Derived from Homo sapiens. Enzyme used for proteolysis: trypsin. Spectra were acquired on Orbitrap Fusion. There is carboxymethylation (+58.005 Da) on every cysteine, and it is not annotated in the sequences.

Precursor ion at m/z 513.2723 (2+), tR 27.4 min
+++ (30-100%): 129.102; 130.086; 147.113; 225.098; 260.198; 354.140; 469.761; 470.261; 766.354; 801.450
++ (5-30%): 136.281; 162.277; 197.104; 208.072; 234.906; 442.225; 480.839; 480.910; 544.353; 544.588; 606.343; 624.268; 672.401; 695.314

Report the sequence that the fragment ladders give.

A precursor at m/z 513.2723 with charge 2+ means a neutral mass of 1024.530 Da.

y series, C-terminal end first, starting from the mass of water plus a proton (19.018):
y1 147.113: +128.095 = K
y2 260.198: +113.085 = L/I
y? 544.353: +284.155 = tentatively Q + R, order unknown
y? 672.401: +128.048 = Q
y? 801.450: +129.049 = E
Spacing between the final y ion and MH+: 224.09 = tentatively H + S, order unknown

b series, reading in from the N-terminus, initial value a proton (1.007):
b2 225.098: +224.091 = tentatively H + S, order unknown
b3 354.140: +129.042 = E
b? 624.268: +270.128 = tentatively N + R, order unknown
b? 695.314: +71.046 = A
b? 766.354: +71.040 = A
Remaining mass between the last b ion and MH+ - H2O: 241.17 = tentatively K + L/I, order unknown

Between the cleavages of b 624.268 and y 544.353, by the precursor mass: 142.08 = perhaps A + A

That gives <gap 224.091>EQ<gap 142.08>AALK; these steps do not settle the rest. Each L may be isoleucine.

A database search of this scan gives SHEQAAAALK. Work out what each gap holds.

224.091 = SH (calculated 224.091)
142.08 = AA (calculated 142.074)
The peptide's calculated mass is 1024.530 Da.

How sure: almost certain
Fragment ions:
ion	m/z
y1-18	129.102
y1-17	130.086
y1	147.113
a2	197.104
b2	225.098
y2	260.198
b3	354.140
y9(2+)	469.761
y6	544.353
b6	624.268
y7	672.401
b7	695.314
b8	766.354
y8	801.450